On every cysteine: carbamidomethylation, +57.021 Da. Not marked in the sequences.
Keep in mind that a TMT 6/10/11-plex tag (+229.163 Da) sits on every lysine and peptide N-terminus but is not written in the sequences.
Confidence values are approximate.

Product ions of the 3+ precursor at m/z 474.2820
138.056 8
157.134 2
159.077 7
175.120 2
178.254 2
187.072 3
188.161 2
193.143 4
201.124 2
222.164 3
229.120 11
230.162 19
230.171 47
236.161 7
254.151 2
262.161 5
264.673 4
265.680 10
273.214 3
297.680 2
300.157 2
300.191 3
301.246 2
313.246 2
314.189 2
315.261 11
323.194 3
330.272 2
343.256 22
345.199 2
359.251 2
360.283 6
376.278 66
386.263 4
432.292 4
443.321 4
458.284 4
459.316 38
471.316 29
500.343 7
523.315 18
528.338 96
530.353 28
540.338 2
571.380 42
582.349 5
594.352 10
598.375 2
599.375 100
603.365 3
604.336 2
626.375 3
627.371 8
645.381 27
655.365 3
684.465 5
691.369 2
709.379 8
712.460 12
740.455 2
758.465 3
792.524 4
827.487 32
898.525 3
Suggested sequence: LQGALDAM[+15.9949]K
Confidence: 99%
Mods: oxidation on M8; Elemental formula: C56[13C]8H111N13[15N]2O18S; Calculated mass: 1419.8161 Da; Cleavages seen: 8 of 8; Protein: Extracellular solute-binding protein family 3 (Dhaf_4550, B8FWQ3); Residues: 247-255; Protein's organism: Desulfitobacterium hafniense; Residues the ladder does not order: none
Peak identities: 376.278 = y1+, 523.315 = y2+, 262.161 = y2++, 594.352 = y3+, 297.680 = y3++, 709.379 = y4+, 343.256 = b1+, 471.316 = b2+, 528.338 = b3+, 599.375 = b4+, 712.460 = b5+, 827.487 = b6+, 898.525 = b7+, 359.251 = y1-NH3+, 459.316 = y2-CH4SO+, 230.162 = y2-CH4SO++, 530.353 = y3-CH4SO+, 265.680 = y3-CH4SO++, 645.381 = y4-CH4SO+, 691.369 = y4-H2O+, 758.465 = y5-CH4SO+, 582.349 = b4-NH3+, 315.261 = a1+, 443.321 = a2+, 500.343 = a3+, 571.380 = a4+, 684.465 = a5+, 159.077 = int(DA-CO), 187.072 = int(DA), 201.124 = int(LD-CO), 229.120 = int(LD), 300.157 = int(ALD), 230.171 = tag ion

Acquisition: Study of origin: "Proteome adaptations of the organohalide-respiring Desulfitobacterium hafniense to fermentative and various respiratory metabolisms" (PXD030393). Biological source: Desulfitobacterium hafniense DCB-2. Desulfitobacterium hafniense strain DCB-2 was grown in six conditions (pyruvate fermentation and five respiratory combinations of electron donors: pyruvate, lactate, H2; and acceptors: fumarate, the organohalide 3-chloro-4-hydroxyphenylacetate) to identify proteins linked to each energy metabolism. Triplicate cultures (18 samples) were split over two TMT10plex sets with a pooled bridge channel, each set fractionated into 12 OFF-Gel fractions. Sample details: strain: DCB-2; material: cells; extract: OFF-Gel peptide fraction; fraction: 06. The proteins had been digested by trypsin. Spectra from Orbitrap Fusion Lumos, fragmentation method HCD.